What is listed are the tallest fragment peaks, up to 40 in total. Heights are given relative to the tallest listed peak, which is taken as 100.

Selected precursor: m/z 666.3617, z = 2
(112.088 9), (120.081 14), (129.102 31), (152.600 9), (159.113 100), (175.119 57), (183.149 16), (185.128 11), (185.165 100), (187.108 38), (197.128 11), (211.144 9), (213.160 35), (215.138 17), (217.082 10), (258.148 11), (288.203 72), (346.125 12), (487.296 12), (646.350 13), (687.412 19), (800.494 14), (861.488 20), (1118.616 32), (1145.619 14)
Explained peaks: 112.09 = Imm-R-NH3, 159.11 = a2, 175.12 = y1, 187.11 = b2, 346.13 = int TDE, 487.30 = y4, 687.41 = y6, 800.49 = y7, 1145.62 = y10
Assignment: SVTDEITVALQR - high, 90%
Mods: none
Theoretical neutral mass: 1330.7092 Da
Precursor mass error: -0.3 ppm
Share of listed intensity explained: 40%
Order taken from the database: S1-V2, T3-E5, T7-V8, A9-Q11

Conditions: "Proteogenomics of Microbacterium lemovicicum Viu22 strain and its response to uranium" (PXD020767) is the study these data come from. Species: Microbacterium sp. LEw-1055. The digesting enzyme was trypsin. Mass spectrometer used: Q Exactive HF.